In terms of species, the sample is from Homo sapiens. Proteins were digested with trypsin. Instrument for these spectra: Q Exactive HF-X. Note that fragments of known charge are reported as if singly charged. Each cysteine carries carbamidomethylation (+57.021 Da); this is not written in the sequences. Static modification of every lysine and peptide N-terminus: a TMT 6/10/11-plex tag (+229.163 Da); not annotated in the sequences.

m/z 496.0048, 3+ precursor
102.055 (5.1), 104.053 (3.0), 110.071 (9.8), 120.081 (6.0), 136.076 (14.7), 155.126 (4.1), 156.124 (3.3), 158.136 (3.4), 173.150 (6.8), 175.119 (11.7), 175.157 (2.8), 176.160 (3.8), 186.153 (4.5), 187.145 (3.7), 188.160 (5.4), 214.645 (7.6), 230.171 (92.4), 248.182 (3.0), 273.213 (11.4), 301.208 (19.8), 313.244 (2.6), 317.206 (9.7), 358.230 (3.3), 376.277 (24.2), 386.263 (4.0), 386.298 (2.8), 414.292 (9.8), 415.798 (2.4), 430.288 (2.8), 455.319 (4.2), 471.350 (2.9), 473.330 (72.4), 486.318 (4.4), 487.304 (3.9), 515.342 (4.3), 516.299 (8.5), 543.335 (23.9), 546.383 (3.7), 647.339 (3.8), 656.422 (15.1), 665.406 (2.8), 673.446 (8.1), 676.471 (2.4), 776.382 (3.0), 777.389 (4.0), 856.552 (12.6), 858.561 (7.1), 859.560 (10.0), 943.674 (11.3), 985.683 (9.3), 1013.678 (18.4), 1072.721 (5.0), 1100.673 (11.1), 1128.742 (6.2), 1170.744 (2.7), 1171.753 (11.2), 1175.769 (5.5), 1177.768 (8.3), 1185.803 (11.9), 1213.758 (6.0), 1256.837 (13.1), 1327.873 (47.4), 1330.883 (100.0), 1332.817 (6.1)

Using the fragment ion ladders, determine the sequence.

Precursor at m/z 496.0048 and 3+, hence neutral mass 1484.993 Da.

For the y series, read from the C-terminus and start from water plus a proton (19.018):
y1 376.277: +357.259 = K(+229.16)
y2 473.330: +97.053 = P
y4 943.674: +470.344 = tentatively K(+229.16) + L/I, order unknown
y5 1072.721: +129.047 = E
y6 1185.803: +113.082 = L/I
From the final y ion to the whole peptide (MH+): 300.20 = A with the terminal +229.16

The b ladder begins at 1.007 (a proton) and is read from the N-terminus:
b1 301.208: +300.201 = A with the terminal +229.16
b2 414.292: +113.084 = L/I
b3 543.335: +129.043 = E
b4 656.422: +113.087 = L/I
b5 1013.678: +357.256 = K(+229.16)
Step from the last b ion to MH+ less water: 454.31 = tentatively K(+229.16) + P, order unknown

matched_peptide = ALELKPK; calculated_mass = 1484.990 Da. These steps cannot tell L from I.

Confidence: 99%
Peak identities: 102.055 (immonium E), 230.171 (tag ion), 273.213 (a_1), 301.208 (b_1), 376.277 (y_1), 386.298 (a_2), 414.292 (b_2), 415.798 (y_3++), 455.319 (y_2-H2O), 473.330 (y_2), 515.342 (a_3), 543.335 (b_3), 656.422 (b_4), 943.674 (y_4), 985.683 (a_5), 1013.678 (b_5), 1072.721 (y_5), 1185.803 (y_6)